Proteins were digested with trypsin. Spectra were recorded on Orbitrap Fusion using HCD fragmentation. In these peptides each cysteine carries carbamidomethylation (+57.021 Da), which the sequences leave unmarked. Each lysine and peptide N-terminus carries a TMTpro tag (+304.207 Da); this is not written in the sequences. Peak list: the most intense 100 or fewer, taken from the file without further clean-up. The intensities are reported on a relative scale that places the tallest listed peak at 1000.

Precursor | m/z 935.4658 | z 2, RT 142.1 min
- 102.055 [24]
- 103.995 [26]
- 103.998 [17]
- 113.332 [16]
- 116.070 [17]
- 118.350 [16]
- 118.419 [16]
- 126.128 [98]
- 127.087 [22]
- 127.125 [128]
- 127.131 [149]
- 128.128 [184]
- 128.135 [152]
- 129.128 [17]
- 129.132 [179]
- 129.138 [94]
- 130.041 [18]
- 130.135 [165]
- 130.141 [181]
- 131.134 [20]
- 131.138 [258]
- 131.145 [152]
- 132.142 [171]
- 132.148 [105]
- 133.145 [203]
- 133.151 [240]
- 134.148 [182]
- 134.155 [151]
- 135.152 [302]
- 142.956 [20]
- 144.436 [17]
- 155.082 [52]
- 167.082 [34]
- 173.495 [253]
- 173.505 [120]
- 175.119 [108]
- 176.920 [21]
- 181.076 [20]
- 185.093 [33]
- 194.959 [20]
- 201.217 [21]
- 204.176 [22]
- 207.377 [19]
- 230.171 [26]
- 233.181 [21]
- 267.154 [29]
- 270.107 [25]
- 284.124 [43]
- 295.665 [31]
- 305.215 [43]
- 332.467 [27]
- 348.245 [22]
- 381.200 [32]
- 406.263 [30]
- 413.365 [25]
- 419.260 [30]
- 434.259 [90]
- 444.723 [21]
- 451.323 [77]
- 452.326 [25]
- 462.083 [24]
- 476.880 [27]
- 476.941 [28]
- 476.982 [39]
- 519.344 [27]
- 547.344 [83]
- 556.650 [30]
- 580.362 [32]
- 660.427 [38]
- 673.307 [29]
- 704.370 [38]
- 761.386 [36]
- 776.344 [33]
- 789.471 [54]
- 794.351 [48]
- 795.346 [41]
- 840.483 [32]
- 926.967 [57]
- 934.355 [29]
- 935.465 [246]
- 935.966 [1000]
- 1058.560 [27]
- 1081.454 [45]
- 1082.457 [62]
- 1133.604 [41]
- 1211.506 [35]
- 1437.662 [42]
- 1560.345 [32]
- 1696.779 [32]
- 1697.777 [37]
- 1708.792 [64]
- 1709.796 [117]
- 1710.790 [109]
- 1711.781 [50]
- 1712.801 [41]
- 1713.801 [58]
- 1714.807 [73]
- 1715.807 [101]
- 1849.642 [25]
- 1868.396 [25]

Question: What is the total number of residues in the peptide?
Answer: Length: 14 residues.

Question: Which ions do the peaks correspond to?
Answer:
m/z 102.055: imm(E)
m/z 126.128: reporter ion
m/z 127.125: reporter ion
m/z 127.131: reporter ion
m/z 128.128: reporter ion
m/z 128.135: reporter ion
m/z 129.128: reporter ion
m/z 129.132: reporter ion
m/z 129.138: reporter ion
m/z 130.135: reporter ion
m/z 130.141: reporter ion
m/z 131.134: reporter ion
m/z 131.138: reporter ion
m/z 131.145: reporter ion
m/z 132.142: reporter ion
m/z 132.148: reporter ion
m/z 133.145: reporter ion
m/z 133.151: reporter ion
m/z 134.148: reporter ion
m/z 134.155: reporter ion
m/z 135.152: reporter ion
m/z 175.119: y1
m/z 305.215: tag ion
m/z 406.263: a1
m/z 434.259: b1
m/z 519.344: a2
m/z 547.344: b2
m/z 660.427: b3
m/z 776.344: y7-H2O
m/z 789.471: b4
m/z 794.351: y7
m/z 935.465: precursor++
m/z 1081.454: y10
m/z 1133.604: b8

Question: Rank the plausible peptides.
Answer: ELIESAEGICSSDR
ID confidence: 99%

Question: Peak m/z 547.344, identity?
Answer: Peak m/z 547.344 -> b2: the first 2 residues (EL), charge 1+.

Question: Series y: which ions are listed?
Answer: y1, y7 and y10.

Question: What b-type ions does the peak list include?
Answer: b1, b2, b3, b4 and b8.

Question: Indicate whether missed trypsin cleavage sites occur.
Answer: Missed cleavages: none.